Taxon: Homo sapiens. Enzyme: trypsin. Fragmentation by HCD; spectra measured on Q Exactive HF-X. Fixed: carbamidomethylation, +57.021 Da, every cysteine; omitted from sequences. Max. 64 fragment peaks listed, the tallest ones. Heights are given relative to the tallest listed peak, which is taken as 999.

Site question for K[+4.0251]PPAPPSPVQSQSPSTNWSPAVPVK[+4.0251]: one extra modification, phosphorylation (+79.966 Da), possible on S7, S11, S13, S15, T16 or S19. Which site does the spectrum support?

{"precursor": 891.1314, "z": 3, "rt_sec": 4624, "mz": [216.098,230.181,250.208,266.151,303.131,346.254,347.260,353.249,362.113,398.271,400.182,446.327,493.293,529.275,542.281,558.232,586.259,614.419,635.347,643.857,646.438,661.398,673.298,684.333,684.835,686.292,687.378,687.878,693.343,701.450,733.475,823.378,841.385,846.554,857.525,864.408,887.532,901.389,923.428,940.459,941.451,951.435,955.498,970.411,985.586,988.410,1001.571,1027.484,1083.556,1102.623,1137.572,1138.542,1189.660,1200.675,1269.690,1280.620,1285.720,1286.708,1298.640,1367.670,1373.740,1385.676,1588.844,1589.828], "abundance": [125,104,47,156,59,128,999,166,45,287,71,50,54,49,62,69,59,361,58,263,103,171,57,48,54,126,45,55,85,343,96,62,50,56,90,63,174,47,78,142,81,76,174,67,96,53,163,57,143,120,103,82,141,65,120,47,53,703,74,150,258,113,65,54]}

A modification at S7 accounts for b9 at 955.498, b10 at 1083.556 and y15 at 1588.844, whereas one at S11 does not. For b9 at 955.498, b10 at 1083.556 and y13 at 1373.740, S7 gives a match and placement on S13 gives none. For y12++ at 643.857, y12 at 1286.708 and y13 at 1373.740, S7 gives a match and placement on S15 gives none. So it is S7: K[+4.0251]PPAPPS[+79.9663]PVQSQSPSTNWSPAVPVK[+4.0251].

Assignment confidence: confident
Marked peaks: int(QS) = 216.098 | b2 = 230.181 | y2 = 250.208 | int(PPA) = 266.151 | int(SQS) = 303.131 | y3 = 347.260 | int(PPS[+79.9663]) = 362.113 | b4 = 398.271 | int(SQSP) = 400.182 | y4 = 446.327 | b10-H3PO4++ = 493.293 | b10++ = 542.281 | int(PPS[+79.9663]PV) = 558.232 | y6 = 614.419 | y12-NH3++ = 635.347 | y12++ = 643.857 | b7-H3PO4 = 661.398 | int(PSTNWS) = 673.298 | b13-H2O++ = 684.333 | b13-NH3++ = 684.835 | int(PPS[+79.9663]PVQ) = 686.292 | y13++ = 687.378 | y13++ isotope = 687.878 | b13++ = 693.343 | y7 = 701.450 | b9-H3PO4 = 857.525 | y8 = 887.532 | b9 = 955.498 | b10-H3PO4 = 985.586 | y9 = 1001.571 | b10 = 1083.556 | y10 = 1102.623 | y11 = 1189.660 | b12-H3PO4 = 1200.675 | y12-NH3 = 1269.690 | y12 = 1286.708 | b12 = 1298.640 | b13-H2O = 1367.670 | y13 = 1373.740 | b13 = 1385.676 | y15 = 1588.844